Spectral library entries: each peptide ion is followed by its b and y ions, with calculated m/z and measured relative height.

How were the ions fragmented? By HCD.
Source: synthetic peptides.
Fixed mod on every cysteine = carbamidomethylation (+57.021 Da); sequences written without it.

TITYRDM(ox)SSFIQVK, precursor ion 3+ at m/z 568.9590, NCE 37
147.11 999 y1
215.14 575 b2
246.18 593 y2
316.19 24 b3
374.24 194 y3
487.32 150 y4
536.24 123 b9(2+)
613.81 44 y10(2+)
634.39 85 y5
695.35 122 y11(2+)
721.42 51 y6
745.87 414 y12(2+)
750.38 31 b6
802.41 21 y13(2+)
808.46 45 y7
897.41 18 b7
1070.52 47 y9
1218.55 40 b10

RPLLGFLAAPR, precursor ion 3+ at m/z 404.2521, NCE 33
136.59 11 y2(2+)
172.11 10 y3(2+)
175.12 178 y1
207.63 7 y4(2+)
254.16 31 b2
264.17 8 y5(2+)
269.18 10 b5(2+)
272.17 199 y2
343.21 254 y3
367.25 97 b3
414.25 999 y4
480.33 38 b4
527.33 266 y5
537.35 482 b5
674.40 22 y6
684.42 444 b6
731.42 35 y7
797.50 46 b7
868.54 11 b8

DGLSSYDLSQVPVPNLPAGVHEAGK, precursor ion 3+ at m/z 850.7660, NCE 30
147.11 14 y1
173.06 67 b2
204.13 36 y2
275.17 56 y3
286.14 209 b3
373.17 84 b4
404.21 24 y4
433.23 222 y9(2+)
460.20 20 b5
489.77 40 y10(2+)
541.27 164 y5
546.79 11 y11(2+)
595.32 800 y12(2+)
623.27 33 b6
640.34 24 y6
644.85 21 y13(2+)
693.38 152 y14(2+)
697.36 113 y7
738.29 66 b7
742.91 107 y15(2+)
768.40 79 y8
850.46 52 y17(2+)
851.38 89 b8
865.45 999 y9
907.00 14 y18(2+)
938.41 45 b9
964.52 28 y19(2+)
978.54 131 y10
1046.05 15 y20(2+)
1066.47 66 b10
1089.56 18 y21(2+)
1092.58 74 y11
1133.08 45 y22(2+)
1165.54 140 b11
1189.62 705 y23(2+)
1189.63 705 y12
1262.59 13 b12
1288.70 33 y13
1361.66 22 b13
1385.75 489 y14
1484.82 26 y15

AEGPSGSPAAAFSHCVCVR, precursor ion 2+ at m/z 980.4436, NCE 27
175.12 99 y1
258.11 31 b3
274.19 24 y2
434.22 106 y3
499.21 36 b6
533.29 52 y4
586.25 237 b7
687.82 390 y12(2+)
693.32 158 y5
731.34 117 y13(2+)
754.34 53 b9
759.85 101 y14(2+)
825.37 104 b10
830.38 152 y6
851.89 308 y16(2+)
880.40 962 y17(2+)
896.41 39 b11
917.41 236 y7
944.93 74 y18(2+)
1043.48 65 b12
1064.48 277 y8
1130.51 41 b13
1135.51 296 y9
1206.55 179 y10
1267.57 62 b14
1277.59 27 y11
1374.64 999 y12
1461.67 111 y13
1518.69 90 y14
1526.67 54 b16
1605.73 32 y15

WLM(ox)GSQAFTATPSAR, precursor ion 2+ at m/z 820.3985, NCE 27
175.12 75 y1
246.16 35 y2
300.17 254 b2
333.19 33 y3
430.24 999 y4
447.21 230 b3
504.23 40 b4
531.29 515 y5
591.26 80 b5
602.33 340 y6
670.82 424 y13(2+)
703.37 627 y7
719.32 112 b6
727.36 201 y14(2+)
790.36 139 b7
850.44 777 y8
921.48 720 y9
937.42 82 b8
1038.47 34 b9
1049.54 403 y10
1109.51 65 b10
1136.57 218 y11
1193.59 784 y12
1210.56 82 b11
1340.63 374 y13

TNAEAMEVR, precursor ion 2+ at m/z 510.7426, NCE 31
175.12 128 y1
216.10 586 b2
274.19 207 y2
287.14 192 b3
403.23 118 y3
416.18 25 b4
534.27 311 y4
605.31 999 y5
734.35 584 y6
805.39 982 y7
919.43 63 y8

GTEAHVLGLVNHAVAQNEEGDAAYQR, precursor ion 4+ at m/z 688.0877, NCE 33
159.08 70 b2
175.12 256 y1
303.18 172 y2
383.20 55 b8(2+)
466.24 598 y3
537.28 639 y4
595.28 113 b6
608.32 688 y5
614.31 61 b18(3+)
614.83 133 b12(2+)
650.34 518 b13(2+)
657.33 44 b19(3+)
699.88 596 b14(2+)
708.37 55 b7
723.34 303 y6
735.40 560 b15(2+)
780.36 999 y7
799.43 473 b16(2+)
856.45 345 b17(2+)
864.42 57 y24(3+)
909.41 511 y8
920.97 247 b18(2+)
1038.45 68 y9
1091.58 79 b11
1398.75 57 b14

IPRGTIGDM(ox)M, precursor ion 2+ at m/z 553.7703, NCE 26
150.06 313 y1
211.14 56 b2
297.09 693 y2
367.25 82 b3
405.73 463 b8(2+)
412.12 92 y3
469.14 202 y4
479.24 949 b9(2+)
497.23 810 y9(2+)
525.31 124 b5
582.23 100 y5
638.40 611 b6
695.42 251 b7
740.30 37 y7
810.45 999 b8
896.40 149 y8
957.48 430 b9
993.45 363 y9

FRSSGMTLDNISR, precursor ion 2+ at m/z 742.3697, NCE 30
175.12 554 y1
262.15 60 y2
304.18 159 b2
489.28 999 y4
498.23 96 b9(2+)
604.30 49 y5
666.30 36 b6
668.84 37 y12(2+)
767.35 40 b7
818.44 126 y7
880.43 53 b8
995.46 707 b9
1006.50 62 y9
1093.53 115 y10
1109.50 154 b10
1180.56 420 y11
1309.62 121 b12

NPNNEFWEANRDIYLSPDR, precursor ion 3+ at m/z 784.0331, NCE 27
175.12 296 y1
212.10 416 b2
326.15 135 b3
375.69 24 y6(2+)
387.20 119 y3
440.19 85 b4
474.23 287 y4
567.80 52 y9(2+)
569.23 108 b5
587.31 248 y5
624.82 197 y10(2+)
660.34 477 y11(2+)
724.86 789 y12(2+)
744.32 60 b12(2+)
750.38 372 y6
800.86 24 b13(2+)
817.90 999 y13(2+)
863.46 85 y7
882.39 48 b14(2+)
891.43 878 y14(2+)
955.96 429 y15(2+)
978.49 42 y8
1012.98 791 y16(2+)
1070.00 475 y17(2+)
1118.52 32 y18(2+)

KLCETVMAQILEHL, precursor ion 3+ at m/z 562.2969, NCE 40
132.10 138 y1
242.19 23 b2
269.16 999 y2
316.66 25 b5(2+)
398.20 348 y3
402.22 52 b3
511.29 437 y4
531.26 117 b4
624.37 281 y5
632.31 267 b5
731.38 628 b6
752.43 57 y6
823.47 120 y7
862.42 201 b7
933.45 67 b8
954.51 44 y8
1061.51 36 b9